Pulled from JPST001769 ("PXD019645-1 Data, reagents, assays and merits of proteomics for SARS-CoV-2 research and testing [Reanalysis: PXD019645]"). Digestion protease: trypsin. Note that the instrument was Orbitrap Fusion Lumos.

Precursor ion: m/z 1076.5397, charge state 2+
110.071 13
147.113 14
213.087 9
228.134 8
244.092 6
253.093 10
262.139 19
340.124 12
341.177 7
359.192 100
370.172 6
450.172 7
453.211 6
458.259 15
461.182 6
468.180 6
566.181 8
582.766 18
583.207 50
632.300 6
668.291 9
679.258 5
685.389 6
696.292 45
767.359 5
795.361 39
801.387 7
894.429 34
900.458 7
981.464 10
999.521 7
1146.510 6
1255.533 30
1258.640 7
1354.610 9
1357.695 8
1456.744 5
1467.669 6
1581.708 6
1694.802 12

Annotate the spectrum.
ion	m/z
y1	147.113
y2	262.139
y3	359.192
y4	458.259
y6	685.389
y11	1258.640
y12	1357.695
b2	244.092
b4	468.180
b5	583.207
b6	696.292
b7	795.361
b8	894.429
b9	981.464
b11	1255.533
b12	1354.610
b13	1467.669
b14	1581.708
b15	1694.802
y3-H2O	341.177
b4-H2O	450.172
b5-NH3	566.181
b6-NH3	679.258
internal PD	213.087
internal IN	228.134
internal HD	253.093
internal SHD	340.124
internal SHDI	453.211
internal VSNC(+57.02)	461.182
H immonium	110.071

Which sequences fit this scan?
NESHDIVVSNC(+57.02)VINLVPDK - confident

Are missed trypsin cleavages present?
None present.

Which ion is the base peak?
You are looking at y3 at m/z 359.192, which corresponds to the last 3 residues (PDK), charge 1+.